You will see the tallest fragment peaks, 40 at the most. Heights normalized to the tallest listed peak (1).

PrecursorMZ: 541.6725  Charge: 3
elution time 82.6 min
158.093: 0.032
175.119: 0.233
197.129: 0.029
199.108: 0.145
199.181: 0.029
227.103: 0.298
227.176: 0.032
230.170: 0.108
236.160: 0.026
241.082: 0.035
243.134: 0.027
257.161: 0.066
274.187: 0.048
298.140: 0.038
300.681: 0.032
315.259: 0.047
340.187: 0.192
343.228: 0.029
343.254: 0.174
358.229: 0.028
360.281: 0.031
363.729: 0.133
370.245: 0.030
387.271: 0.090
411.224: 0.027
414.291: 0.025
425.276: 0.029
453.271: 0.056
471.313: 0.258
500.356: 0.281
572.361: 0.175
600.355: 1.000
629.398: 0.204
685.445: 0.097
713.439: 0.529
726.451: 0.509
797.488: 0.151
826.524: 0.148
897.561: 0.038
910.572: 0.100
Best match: [TMT6plex]-LQEILAPEIIVR - confident, 99%
Theoretical neutral mass: 1621.9970 Da
Share of listed intensity explained: 95%
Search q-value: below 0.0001
Precursor neutral mass: 1621.996 Da
Order not shown by the fragments: none
Ion assignments:
175.119 y1
274.187 y2
387.271 y3
500.356 y4
629.398 y5
726.451 y6
363.729 y6^2
797.488 y7
910.572 y8
343.254 b1
471.313 b2
600.355 b3
713.439 b4
826.524 b5
897.561 b6
158.093 y1-17
257.161 y2-17
370.245 y3-17
315.259 a1
572.361 a3
685.445 a4
199.108 int(PE-28)
199.181 int(IL-28)
227.103 int(PE)
227.176 int(IL)
243.134 int(EI)
298.140 int(APE)
340.187 int(PEI)
411.224 int(LAPE)
453.271 int(PEII)
230.170 tag ion

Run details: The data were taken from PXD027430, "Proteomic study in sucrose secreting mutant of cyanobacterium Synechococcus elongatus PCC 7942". The material is from Synechococcus elongatus PCC 7942 = FACHB-805. Experimental condition: strain: PCC 7942. The protease here was trypsin. Source instrument: Q Exactive HF.